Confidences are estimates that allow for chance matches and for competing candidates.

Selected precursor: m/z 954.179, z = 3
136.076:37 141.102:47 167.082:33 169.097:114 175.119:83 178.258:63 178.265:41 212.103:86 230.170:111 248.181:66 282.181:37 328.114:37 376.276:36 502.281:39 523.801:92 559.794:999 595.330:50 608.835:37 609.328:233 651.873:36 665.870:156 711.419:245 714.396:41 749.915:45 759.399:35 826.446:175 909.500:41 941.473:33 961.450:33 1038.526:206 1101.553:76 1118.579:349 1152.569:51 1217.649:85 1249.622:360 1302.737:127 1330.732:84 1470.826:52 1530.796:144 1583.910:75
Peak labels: 559.794 [b7^2+]; 1249.622 [y10]; 1118.579 [b7]; 711.419 [y5]; 609.328 [b8^2+]; 1038.526 [y8]; 826.446 [y6]; 665.870 [b9^2+]; 1530.796 [y13]; 1302.737 [a9]; 169.097 [PA internal]; 230.170 [cleaved tag]; 212.103 [PN internal]; 1217.649 [b8]; 1330.732 [b9]; 175.119 [y1]; 1101.553 [b7-NH3]; 1152.569 [y9]; 141.102 [PA-CO internal]; 749.915 [b11^2+]; 714.396 [b10^2+]; 502.281 [b6^2+]; 136.076 [Y immonium]; 282.181 [LPA internal]; 328.114 [PDD internal]; 759.399 [b4-NH3]; 941.473 [y7]
Proposed peptide: [TMT6plex]-FRENVQDVLPALPNPDDYFLLR, very strong
Molecular formula: C129[13C]4H203N32[15N]O37 | Theoretical neutral mass: 2859.5122 Da | Bonds covered: 13 of 21 | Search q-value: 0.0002 | Observed mass: 2859.515 Da | Residues whose order the peaks leave open: F1-Q6, Y18-L21

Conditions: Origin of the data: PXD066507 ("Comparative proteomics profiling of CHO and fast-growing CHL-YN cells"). The biological source of the sample is Cricetulus griseus. The sample: tmt channels: CHO-K1-IgG cells, CHL-YN-IgG cells, lung tissue (triplicates); fraction: 12. Peptides were produced with trypsin as the protease. Fragmentation was carried out by HCD, with Orbitrap Fusion Lumos as the instrument.